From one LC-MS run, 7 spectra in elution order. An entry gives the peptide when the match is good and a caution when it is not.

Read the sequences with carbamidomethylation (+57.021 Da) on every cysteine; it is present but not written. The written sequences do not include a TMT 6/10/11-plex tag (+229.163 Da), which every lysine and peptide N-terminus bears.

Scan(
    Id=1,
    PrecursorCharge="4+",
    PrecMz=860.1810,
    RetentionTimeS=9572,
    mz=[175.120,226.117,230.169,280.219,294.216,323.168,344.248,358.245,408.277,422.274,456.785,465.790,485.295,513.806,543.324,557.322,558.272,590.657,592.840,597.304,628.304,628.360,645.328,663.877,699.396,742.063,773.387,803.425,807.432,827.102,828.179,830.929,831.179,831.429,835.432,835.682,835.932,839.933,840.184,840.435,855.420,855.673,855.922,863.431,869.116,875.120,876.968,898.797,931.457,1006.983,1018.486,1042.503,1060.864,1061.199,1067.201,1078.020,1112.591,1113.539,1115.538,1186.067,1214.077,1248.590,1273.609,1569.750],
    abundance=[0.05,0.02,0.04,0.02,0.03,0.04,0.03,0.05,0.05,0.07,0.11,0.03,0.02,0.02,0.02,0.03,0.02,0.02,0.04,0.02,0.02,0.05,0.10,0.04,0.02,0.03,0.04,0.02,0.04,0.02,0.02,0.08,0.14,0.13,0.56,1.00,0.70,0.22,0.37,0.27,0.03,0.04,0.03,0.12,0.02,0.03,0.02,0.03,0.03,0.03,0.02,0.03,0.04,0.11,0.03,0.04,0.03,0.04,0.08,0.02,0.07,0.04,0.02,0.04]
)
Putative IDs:
* KQQS[Phospho]GGSAAAATDRPQASAPSASGAPSGAASR as its M+1 isotope (near certain, 98%)
Bonds covered: 17 of 31 | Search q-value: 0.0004 | Species: Chlamydomonas reinhardtii
Assignments: 175.120 y1, 226.117 int GAP, 230.169 whole tag, 294.216 b1++, 323.168 y7++, 358.245 b2++, 422.274 b3++, 456.785 b4-H3PO4++, 485.295 b5-H3PO4++, 513.806 b6-H3PO4++, 557.322 b7-H3PO4++, 558.272 y13++, 592.840 b8-H3PO4++, 597.304 b7-H2O++, 628.304 y7-NH3, 628.360 b9-H3PO4++, 645.328 y7, 663.877 b10-H3PO4++, 699.396 b11-H3PO4++, 773.387 y9, 807.432 b13-H3PO4++, 835.432 precursor-H3PO4++++, 835.682 precursor-H3PO4++++ M+1, 835.932 precursor-H3PO4++++ M+2, 855.420 precursor-H2O++++, 855.673 precursor-NH3++++, 855.922 precursor-NH3++++ M+1, 863.431 y19++, 931.457 y11, 1006.983 y22++, 1018.486 y12, 1042.503 y23++, 1078.020 y24++, 1112.591 b19-H3PO4++, 1113.539 y25++, 1115.538 y13, 1214.077 y28++, 1248.590 y29-H3PO4++, 1273.609 y15, 1569.750 y18

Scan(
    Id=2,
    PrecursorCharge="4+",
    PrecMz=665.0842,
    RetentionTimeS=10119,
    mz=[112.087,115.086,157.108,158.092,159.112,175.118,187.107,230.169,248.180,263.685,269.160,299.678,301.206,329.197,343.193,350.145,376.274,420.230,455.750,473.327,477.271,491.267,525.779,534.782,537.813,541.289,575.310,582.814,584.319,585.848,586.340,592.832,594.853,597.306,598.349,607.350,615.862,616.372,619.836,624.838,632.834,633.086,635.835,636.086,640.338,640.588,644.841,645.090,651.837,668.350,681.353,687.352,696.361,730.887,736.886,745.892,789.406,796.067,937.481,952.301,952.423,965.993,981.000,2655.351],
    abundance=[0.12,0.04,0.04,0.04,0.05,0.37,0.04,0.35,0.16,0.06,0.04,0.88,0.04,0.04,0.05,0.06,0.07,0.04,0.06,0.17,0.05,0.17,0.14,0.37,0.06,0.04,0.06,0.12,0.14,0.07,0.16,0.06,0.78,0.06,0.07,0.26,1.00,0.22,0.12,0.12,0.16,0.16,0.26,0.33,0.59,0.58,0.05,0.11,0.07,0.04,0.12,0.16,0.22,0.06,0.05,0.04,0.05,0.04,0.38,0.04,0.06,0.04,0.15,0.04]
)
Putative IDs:
* RPDSPGAASVASS[Phospho]ARPGSVGGGPPGR as its M+1 isotope (likely, 65%)
* RPDSPGAASVAS[Phospho]SARPGSVGGGPPGR as its M+1 isotope (long shot, 30%)
The doubt is over which residue is modified.
Species: Chlamydomonas reinhardtii
Assignments under the best match: 112.087 immonium R-NH3, 157.108 y1-H2O, 158.092 y1-NH3, 159.112 int SV-CO, 175.118 y1, 187.107 int SV, 230.169 whole tag, 299.678 b3++, 343.193 b4++, 420.230 b6++, 455.750 b7++, 491.267 b8++, 525.779 b9-H2O++, 534.782 b9++, 575.310 b10-H2O++, 582.814 y13++, 584.319 b10++, 597.306 y7, 598.349 b3, 619.836 b11++, 640.338 precursor-H3PO4++++, 640.588 precursor-H3PO4++++ M+1, 668.350 b4-NH3, 696.361 y16-H3PO4++, 745.892 y17-H3PO4++, 789.406 y18-H3PO4++, 937.481 y11, 981.000 y23-H3PO4++

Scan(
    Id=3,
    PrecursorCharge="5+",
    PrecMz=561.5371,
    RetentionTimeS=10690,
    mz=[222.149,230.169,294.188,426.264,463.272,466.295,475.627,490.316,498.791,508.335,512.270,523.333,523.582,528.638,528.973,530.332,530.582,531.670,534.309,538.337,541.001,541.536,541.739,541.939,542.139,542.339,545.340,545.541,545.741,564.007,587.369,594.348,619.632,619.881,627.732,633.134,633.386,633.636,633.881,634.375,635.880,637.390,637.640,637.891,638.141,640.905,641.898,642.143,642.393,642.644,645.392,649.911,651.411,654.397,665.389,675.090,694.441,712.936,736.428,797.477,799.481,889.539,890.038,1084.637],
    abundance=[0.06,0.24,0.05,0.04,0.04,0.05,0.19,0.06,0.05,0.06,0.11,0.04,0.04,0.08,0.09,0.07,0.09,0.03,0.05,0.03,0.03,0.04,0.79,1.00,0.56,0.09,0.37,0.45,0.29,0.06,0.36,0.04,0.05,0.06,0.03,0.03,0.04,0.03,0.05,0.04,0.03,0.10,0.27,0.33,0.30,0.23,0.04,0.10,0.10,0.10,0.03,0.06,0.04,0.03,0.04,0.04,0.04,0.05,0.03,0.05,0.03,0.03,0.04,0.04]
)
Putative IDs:
* GRPAAAATAAKPVS[Phospho]AKPGGK as its M+1 isotope (very likely, 90%)
Bonds covered: 9 of 19 | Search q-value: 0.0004 | Species: Chlamydomonas reinhardtii
Assignments: 222.149 b2++, 230.169 whole tag, 294.188 y4++, 426.264 b2-NH3, 463.272 b8++, 475.627 b11+++, 490.316 y3, 498.791 b9++, 508.335 y6++, 534.309 b10++, 541.001 b13+++, 541.739 precursor-H3PO4^5, 541.939 precursor-H3PO4^5 M+1, 542.139 precursor-H3PO4^5 M+2, 542.339 precursor-H3PO4^5 M+3, 587.369 y4, 594.348 b4-NH3, 640.905 y9-H3PO4++, 665.389 b5-NH3, 712.936 b11++, 736.428 b6-NH3

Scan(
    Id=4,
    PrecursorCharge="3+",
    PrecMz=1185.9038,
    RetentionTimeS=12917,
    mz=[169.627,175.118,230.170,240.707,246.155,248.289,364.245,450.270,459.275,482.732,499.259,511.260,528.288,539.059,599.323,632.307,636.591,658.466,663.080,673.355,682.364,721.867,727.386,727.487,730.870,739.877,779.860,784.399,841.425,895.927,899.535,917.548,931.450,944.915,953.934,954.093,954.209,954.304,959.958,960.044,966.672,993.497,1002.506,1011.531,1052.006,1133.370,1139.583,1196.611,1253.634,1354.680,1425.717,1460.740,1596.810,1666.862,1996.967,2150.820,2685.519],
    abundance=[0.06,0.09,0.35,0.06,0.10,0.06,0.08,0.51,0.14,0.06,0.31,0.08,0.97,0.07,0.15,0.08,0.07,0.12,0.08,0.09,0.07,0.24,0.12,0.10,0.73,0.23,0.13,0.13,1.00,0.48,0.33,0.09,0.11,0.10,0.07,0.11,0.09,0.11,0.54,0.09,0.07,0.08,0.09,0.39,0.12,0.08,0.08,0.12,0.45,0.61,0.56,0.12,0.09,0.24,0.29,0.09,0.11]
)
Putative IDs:
* AKSGDGGT[Phospho]SSGN[Deamidated]GTGDAGLATGGQGLGGGAAPGQAR as its M+1 isotope (very likely, 90%)
Bonds covered: 17 of 35 | Species: Chlamydomonas reinhardtii
Assignments: 175.118 y1, 230.170 whole tag, 246.155 y2, 364.245 b3-H2O++, 450.270 b5-H2O++, 459.275 b5++, 511.260 y5-NH3, 528.288 y5, 599.323 y6, 658.466 b2, 673.355 b11-H3PO4++, 727.386 y8, 727.487 b3-H2O, 730.870 b12-H3PO4++, 779.860 b12++, 784.399 y9, 841.425 y10, 895.927 b16-H3PO4++, 899.535 b5-H2O, 917.548 b5, 931.450 b17-H3PO4++, 944.915 b16++, 959.958 b18-H3PO4++, 1011.531 y12, 1052.006 b20-H3PO4++, 1139.583 y13, 1196.611 y14, 1253.634 y15, 1354.680 y16, 1425.717 y17, 1460.740 b12-H3PO4, 1666.862 y20, 1996.967 y24

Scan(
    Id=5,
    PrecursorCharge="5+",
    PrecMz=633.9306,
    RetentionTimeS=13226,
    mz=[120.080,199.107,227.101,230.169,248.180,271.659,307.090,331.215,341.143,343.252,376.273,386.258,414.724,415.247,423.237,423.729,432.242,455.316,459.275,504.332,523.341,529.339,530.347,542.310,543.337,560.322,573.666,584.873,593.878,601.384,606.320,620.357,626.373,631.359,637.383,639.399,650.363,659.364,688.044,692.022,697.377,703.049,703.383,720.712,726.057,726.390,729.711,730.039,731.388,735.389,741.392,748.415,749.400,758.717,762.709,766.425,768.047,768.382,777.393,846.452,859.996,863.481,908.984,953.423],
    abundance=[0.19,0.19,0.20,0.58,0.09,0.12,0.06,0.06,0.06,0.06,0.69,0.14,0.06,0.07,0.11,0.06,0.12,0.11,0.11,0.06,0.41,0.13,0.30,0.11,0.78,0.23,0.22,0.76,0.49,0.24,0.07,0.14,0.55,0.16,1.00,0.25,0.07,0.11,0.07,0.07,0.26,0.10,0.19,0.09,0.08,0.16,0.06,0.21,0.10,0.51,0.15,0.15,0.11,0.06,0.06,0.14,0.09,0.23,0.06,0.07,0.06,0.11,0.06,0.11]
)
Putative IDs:
* TQTAPKPS[Phospho]PVRDPCNNPENFK as its M+1 isotope (very likely, 95%)
Bonds covered: 13 of 20 | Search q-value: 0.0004 | Species: Chlamydomonas reinhardtii
Assignments: 120.080 immonium F, 199.107 int PE-CO, 227.101 int PE, 230.169 whole tag, 331.215 b1, 341.143 int NPE, 376.273 y1, 423.237 y5-H2O++, 423.729 y5-NH3++, 432.242 y5++, 455.316 int PK, 459.275 b2, 523.341 y2, 542.310 b3-H2O, 543.337 b6++, 560.322 b3, 606.320 b12+++, 620.357 y3-NH3, 626.373 b8-H3PO4++, 631.359 b4, 637.383 y3, 692.022 b14+++, 730.039 b15+++, 748.415 y4-H2O, 749.400 y4-NH3, 766.425 y4, 768.047 b16+++, 768.382 b16+++ M+1, 846.452 y5-NH3, 859.996 b12-H3PO4++, 863.481 y5, 908.984 b12++

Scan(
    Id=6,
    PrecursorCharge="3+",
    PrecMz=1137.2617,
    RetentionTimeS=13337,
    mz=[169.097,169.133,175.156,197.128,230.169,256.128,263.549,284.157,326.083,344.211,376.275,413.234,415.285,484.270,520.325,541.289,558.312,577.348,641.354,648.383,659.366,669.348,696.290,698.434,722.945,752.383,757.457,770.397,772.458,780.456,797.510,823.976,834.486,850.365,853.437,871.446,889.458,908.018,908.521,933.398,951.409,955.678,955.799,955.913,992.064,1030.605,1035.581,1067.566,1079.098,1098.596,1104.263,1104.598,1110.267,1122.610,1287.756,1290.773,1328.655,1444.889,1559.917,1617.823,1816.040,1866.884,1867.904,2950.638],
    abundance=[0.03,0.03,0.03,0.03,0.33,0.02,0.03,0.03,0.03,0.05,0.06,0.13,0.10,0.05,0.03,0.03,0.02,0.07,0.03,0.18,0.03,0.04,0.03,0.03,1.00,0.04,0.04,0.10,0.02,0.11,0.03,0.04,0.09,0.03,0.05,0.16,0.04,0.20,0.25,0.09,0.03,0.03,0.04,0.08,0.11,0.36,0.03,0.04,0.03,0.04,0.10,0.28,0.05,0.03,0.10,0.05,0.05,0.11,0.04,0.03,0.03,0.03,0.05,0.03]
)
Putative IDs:
* GGSAGGATTPVS[Phospho]SSPAPASN[Deamidated]GKPVSVAGGSK as its M+1 isotope (very likely, 90%)
Bonds covered: 15 of 30 | Species: Chlamydomonas reinhardtii
Assignments: 169.097 int PA, 169.133 int PV-CO, 197.128 int PV, 230.169 whole tag, 256.128 int SPA, 284.157 int PVS, 344.211 b2, 376.275 y1, 413.234 b3-H2O, 415.285 int GK, 484.270 b4-H2O, 520.325 y3, 541.289 b5-H2O, 577.348 y4, 648.383 y5, 669.348 b7-H2O, 722.945 y11++, 770.397 b8-H2O, 780.456 y12++, 823.976 y13++, 834.486 y7, 871.446 b9-H2O, 889.458 b9, 908.018 y15++, 908.521 y15++ M+1, 992.064 y17++, 1030.605 y9, 1035.581 y18++, 1067.566 b11-H2O, 1079.098 y19++, 1104.263 precursor-H3PO4+++, 1104.598 precursor-H3PO4+++ M+1, 1328.655 b14-H3PO4, 1444.889 y11, 1559.917 y12, 1866.884 b20-H3PO4

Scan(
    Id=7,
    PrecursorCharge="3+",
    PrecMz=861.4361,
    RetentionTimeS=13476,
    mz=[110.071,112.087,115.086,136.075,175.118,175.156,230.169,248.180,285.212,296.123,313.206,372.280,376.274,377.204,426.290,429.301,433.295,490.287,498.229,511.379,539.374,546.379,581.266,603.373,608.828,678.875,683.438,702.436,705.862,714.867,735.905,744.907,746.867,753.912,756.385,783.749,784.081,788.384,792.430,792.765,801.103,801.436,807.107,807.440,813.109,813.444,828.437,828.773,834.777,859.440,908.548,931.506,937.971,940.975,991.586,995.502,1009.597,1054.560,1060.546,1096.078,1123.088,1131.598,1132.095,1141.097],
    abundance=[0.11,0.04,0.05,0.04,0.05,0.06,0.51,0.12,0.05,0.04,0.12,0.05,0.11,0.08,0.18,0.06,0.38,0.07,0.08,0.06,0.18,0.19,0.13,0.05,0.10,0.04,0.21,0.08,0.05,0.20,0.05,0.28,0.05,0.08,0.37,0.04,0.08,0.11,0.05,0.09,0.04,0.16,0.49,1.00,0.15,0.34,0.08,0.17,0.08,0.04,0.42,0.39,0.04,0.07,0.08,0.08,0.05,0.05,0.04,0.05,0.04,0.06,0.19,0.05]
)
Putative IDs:
* M[Oxidation]LIYGGDERPDT[Phospho]PQHIGK as its M+1 isotope (near certain, 99%)
Bonds covered: 10 of 17 | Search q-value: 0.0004 | Species: Chlamydomonas reinhardtii
Assignments: 110.071 immonium H, 112.087 immonium R-NH3, 136.075 immonium Y, 230.169 whole tag, 376.274 y1, 377.204 b1, 426.290 b2-CH4SO, 433.295 y2, 490.287 b2, 498.229 int DERP, 539.374 b3-CH4SO, 546.379 y3, 603.373 b3, 683.438 y4, 702.436 b4-CH4SO, 744.907 y11-H3PO4++, 746.867 b11++, 788.384 b12-H3PO4++, 828.437 precursor-H3PO4+++, 828.773 precursor-H3PO4+++ M+1, 859.440 y14-H3PO4++, 908.548 y6, 931.506 b7-CH4SO, 940.975 y15-H3PO4++, 991.586 y7-H3PO4, 995.502 b7, 1060.546 b8-CH4SO

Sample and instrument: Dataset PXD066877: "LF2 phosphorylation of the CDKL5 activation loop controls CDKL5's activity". Organism(s): Chlamydomonas reinhardtii. The sample: method: TMT 6-plex, Q Exactive Plus. The digesting enzyme was trypsin. Ion dissociation was performed by HCD.